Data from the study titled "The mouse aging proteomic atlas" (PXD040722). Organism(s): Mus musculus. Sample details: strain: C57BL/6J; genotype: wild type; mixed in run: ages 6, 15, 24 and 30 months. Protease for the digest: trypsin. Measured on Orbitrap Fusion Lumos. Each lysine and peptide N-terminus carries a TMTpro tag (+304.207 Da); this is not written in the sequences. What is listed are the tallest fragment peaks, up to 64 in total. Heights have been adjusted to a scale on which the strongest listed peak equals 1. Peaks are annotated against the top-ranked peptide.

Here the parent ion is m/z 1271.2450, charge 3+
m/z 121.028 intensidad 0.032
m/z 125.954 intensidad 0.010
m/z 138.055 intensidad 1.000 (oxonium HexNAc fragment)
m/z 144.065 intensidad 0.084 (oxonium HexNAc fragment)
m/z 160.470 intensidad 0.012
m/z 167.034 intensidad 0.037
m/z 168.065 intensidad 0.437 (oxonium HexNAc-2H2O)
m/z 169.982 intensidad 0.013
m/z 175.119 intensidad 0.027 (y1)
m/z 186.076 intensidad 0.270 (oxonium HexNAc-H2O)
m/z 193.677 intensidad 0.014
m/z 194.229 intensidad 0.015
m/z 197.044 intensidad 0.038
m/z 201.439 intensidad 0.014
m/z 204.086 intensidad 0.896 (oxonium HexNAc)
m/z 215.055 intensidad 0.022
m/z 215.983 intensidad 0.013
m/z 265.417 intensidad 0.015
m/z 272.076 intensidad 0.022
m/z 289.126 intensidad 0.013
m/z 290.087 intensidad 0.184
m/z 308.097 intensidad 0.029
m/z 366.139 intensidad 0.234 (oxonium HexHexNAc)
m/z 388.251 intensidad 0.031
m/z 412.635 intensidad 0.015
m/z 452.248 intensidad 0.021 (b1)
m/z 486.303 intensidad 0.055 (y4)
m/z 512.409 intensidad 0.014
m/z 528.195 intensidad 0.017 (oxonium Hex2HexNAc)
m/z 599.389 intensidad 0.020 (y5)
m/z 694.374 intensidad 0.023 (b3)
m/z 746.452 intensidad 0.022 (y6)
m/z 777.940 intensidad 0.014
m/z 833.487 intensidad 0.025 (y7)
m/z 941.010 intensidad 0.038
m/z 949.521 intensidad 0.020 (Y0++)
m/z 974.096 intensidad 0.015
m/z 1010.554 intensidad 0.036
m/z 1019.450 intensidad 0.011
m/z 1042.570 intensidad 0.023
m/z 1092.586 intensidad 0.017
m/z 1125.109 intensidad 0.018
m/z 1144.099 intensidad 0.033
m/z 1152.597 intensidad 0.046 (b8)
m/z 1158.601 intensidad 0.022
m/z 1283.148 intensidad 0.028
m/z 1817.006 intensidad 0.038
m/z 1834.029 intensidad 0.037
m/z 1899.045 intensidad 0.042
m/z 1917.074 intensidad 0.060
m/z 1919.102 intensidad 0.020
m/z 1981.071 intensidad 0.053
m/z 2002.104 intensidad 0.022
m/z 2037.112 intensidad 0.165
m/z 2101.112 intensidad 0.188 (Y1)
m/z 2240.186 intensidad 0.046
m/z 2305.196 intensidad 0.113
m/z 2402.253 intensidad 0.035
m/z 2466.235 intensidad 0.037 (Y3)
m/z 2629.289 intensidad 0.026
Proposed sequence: M(ox)IENGSLSFLPTLR carrying about 1914 Da of N-glycan of unsettled composition (highly likely, 90%)